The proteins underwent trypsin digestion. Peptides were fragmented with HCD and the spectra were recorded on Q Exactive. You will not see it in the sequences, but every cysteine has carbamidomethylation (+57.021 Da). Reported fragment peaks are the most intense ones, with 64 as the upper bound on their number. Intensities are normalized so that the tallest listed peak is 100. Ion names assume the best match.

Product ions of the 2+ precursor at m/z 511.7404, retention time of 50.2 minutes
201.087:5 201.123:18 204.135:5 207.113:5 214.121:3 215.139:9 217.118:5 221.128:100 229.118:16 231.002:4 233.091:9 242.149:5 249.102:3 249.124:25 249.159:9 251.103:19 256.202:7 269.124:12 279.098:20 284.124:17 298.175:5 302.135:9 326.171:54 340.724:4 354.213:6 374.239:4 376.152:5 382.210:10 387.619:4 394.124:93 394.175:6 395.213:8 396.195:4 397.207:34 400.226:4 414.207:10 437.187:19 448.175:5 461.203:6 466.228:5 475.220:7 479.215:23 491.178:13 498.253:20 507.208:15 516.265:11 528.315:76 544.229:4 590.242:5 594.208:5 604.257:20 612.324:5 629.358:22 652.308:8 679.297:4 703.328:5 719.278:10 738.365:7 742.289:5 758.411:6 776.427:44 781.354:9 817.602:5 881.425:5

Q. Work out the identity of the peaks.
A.
516.265 → y(5)
279.098 → b(2) +YD
394.124 → b(3) +D
507.208 → b(4) +I
604.257 → b(5) +P
703.328 → b(6) +V
302.135 → y(3)-H2O
498.253 → y(5)-H2O
251.103 → a(2)
479.215 → a(4)
326.171 → int. DIP
397.207 → int. PVEA

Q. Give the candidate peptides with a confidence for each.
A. YDDIPVEAT [0.98]

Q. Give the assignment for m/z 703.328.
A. At m/z 703.328 the ion is b(6), which denotes the first 6 residues (YDDIPV), charge 1+.

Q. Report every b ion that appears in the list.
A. b2, b3, b4, b5 and b6.